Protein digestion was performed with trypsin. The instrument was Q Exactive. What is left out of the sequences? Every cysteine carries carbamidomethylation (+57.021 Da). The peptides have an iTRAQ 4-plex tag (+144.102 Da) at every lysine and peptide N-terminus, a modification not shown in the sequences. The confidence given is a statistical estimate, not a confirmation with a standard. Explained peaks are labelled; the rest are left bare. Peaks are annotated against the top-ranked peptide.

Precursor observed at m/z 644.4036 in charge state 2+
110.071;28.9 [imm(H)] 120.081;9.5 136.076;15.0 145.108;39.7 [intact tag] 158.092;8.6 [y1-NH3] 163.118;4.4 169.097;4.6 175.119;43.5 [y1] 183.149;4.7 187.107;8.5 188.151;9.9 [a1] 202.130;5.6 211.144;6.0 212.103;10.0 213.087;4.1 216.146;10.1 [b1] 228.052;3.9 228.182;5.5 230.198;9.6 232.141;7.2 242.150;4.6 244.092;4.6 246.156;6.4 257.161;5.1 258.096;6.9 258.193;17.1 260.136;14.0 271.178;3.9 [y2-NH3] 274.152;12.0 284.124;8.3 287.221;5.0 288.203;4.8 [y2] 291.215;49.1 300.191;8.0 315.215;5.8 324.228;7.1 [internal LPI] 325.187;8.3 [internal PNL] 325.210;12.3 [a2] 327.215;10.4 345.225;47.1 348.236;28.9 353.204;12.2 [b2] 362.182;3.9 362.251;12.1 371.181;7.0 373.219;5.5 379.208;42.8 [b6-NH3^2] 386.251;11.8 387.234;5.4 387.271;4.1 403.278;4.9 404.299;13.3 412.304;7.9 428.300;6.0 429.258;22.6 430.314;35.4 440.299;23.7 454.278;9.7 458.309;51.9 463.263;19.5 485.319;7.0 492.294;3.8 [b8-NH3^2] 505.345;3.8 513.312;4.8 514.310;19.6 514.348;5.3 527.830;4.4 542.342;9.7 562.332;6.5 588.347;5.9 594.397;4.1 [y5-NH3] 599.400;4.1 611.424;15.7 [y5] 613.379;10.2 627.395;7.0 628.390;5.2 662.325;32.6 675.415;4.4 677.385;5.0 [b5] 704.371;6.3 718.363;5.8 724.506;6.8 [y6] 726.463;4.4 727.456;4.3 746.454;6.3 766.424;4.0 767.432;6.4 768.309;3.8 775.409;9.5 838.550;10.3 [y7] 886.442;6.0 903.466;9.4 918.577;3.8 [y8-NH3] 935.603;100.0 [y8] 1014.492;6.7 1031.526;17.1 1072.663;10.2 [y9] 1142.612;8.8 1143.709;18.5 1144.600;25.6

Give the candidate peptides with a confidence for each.
AHPNLPILIR (confident, 99%)

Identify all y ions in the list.
y1, y2, y5, y6, y7, y8 and y9.

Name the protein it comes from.
NADH dehydrogenase [ubiquinone] 1 alpha subcomplex subunit 2 (Ndufa2, Q9CQ75), residues 47 to 56.